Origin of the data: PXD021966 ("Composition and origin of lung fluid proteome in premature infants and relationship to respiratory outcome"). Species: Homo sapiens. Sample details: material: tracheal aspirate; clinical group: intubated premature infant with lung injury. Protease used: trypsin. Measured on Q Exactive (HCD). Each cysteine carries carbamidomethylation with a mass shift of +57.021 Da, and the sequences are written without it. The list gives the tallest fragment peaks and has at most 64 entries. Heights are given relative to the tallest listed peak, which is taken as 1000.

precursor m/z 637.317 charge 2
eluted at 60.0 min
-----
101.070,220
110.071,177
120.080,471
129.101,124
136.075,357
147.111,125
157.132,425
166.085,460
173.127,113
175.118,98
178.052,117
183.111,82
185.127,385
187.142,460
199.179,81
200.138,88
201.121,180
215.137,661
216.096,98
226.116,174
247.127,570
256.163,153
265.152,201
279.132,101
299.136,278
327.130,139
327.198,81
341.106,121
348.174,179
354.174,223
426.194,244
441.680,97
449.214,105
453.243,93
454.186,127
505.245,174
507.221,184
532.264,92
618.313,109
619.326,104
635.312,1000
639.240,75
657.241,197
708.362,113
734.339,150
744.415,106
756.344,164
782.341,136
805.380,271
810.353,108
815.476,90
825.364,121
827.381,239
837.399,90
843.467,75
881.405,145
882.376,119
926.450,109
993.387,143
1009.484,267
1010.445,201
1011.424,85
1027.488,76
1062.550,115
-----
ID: AIAANEADAVTLD (99%)
Mods: none | Molecular formula: C53H88N14O22 | Calculated monoisotopic mass: 1272.6198 Da | Intensity explained: 22% | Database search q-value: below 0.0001 | Source protein: Serotransferrin (TF, P02787) | Organism: Homo sapiens | Measured neutral mass: 1272.619 Da | Cleavage: one end was not made by the enzyme
Assigned peaks: 157.132 a2, 185.127 b2, 247.127 y2, 256.163 b3, 327.198 b4, 348.174 y3, 756.344 b8, 810.353 b9-NH3, 827.381 b9, 926.450 b10, 1009.484 b11-H2O, 1027.488 b11